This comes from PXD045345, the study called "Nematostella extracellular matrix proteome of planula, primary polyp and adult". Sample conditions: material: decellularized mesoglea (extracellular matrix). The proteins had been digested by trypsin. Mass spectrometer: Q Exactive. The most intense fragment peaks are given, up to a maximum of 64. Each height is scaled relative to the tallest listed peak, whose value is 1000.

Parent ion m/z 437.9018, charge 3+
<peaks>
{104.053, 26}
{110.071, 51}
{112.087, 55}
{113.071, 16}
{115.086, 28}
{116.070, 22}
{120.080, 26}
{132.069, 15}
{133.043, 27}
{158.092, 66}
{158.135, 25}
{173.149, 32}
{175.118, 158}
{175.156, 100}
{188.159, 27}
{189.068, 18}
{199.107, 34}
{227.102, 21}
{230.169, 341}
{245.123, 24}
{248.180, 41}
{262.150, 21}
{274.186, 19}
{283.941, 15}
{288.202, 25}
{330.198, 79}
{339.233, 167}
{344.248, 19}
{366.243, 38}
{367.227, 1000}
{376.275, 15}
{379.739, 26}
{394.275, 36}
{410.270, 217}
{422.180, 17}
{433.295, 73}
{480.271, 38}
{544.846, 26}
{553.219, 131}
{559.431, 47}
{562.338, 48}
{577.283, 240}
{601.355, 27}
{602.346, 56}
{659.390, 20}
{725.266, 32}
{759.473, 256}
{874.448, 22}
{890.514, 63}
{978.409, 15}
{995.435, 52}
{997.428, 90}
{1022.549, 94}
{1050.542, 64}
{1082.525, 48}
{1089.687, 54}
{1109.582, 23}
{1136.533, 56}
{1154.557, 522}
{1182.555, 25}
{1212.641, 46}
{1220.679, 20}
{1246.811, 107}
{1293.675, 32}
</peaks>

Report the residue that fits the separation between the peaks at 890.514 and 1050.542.
They sit 160.028 apart, and that matches cysteine (C) with carbamidomethylation (residue mass 160.031).

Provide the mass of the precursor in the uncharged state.
Applying (m/z − 1.00728) × 3 yields 1310.684 Da.

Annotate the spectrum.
{"104.053": "M immonium", "112.087": "R-NH3 immonium", "133.043": "C(cam) immonium", "158.092": "y1-NH3", "175.118": "y1", "230.169": "whole tag", "245.123": "y2-NH3", "262.150": "y2", "422.180": "y3", "553.219": "y4", "559.431": "a1", "725.266": "y6", "759.473": "b3", "890.514": "b4", "1022.549": "a5", "1050.542": "b5"}

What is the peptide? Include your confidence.
(+229.16)-K(+229.16)GDMC(+57.02)SR - 99%